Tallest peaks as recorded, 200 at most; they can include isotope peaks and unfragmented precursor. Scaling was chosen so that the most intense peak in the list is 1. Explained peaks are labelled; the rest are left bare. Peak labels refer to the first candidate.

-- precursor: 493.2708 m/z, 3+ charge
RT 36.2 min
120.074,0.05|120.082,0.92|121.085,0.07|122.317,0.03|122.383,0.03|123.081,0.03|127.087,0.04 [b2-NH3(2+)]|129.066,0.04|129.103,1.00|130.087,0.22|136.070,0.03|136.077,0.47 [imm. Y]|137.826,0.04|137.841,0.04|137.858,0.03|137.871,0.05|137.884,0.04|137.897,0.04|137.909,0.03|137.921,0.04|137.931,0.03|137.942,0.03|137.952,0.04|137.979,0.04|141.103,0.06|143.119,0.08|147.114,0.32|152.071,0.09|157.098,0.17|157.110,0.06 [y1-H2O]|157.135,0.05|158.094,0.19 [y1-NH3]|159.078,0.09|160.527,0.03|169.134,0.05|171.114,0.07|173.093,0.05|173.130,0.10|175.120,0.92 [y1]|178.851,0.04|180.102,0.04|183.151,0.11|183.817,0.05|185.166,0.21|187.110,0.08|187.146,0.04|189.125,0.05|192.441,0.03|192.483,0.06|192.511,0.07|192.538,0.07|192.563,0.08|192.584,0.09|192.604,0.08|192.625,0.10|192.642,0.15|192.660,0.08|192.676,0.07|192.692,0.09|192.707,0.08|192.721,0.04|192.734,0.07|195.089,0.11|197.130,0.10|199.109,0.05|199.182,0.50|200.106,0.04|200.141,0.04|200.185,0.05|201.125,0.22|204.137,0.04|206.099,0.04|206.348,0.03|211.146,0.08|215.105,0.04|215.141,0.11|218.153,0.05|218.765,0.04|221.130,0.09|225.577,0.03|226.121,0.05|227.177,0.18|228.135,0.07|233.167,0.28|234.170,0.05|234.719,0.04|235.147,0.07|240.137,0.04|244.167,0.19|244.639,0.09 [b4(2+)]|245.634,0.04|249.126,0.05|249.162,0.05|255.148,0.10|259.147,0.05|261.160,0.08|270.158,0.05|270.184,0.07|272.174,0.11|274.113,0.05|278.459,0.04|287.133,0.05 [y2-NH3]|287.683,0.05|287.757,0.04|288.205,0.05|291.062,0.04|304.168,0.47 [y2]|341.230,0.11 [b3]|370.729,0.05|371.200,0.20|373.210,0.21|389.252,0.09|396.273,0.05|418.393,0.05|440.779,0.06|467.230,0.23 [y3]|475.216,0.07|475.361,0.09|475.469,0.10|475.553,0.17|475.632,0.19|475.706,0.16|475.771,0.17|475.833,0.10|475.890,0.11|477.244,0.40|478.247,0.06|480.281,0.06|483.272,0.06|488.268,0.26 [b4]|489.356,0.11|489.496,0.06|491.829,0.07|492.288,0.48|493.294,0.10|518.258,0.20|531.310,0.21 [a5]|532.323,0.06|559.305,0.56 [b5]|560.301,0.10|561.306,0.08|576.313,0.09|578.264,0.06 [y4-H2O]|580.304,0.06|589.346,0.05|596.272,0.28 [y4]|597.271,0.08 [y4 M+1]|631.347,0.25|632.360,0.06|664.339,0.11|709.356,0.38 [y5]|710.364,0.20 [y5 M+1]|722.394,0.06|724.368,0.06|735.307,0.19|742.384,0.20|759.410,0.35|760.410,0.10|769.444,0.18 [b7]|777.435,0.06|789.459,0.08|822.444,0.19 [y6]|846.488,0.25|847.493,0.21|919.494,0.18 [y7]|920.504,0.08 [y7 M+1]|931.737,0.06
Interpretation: RIAM(+15.99)APLLEYER [very strong]
Elemental formula: C65H108N18O19S; Calculated mass: 1476.7759 Da; Precursor error: +9.9 ppm; Backbone bonds with an ion: 9 of 11; Taxon: Homo sapiens; Neutral mass: 1476.791 Da; Order taken from the database: R1-A3

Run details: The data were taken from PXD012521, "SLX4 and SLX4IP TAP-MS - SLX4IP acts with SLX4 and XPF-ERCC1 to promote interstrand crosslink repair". Biological source: Homo sapiens. Recorded for this sample: strain: HEK293T; material: cells; treatment: untreated; extract: tandem affinity purification (streptavidin and S-protein beads). Proteins were proteolysed with trypsin. Peptides were fragmented with HCD and the spectra were recorded on Q Exactive.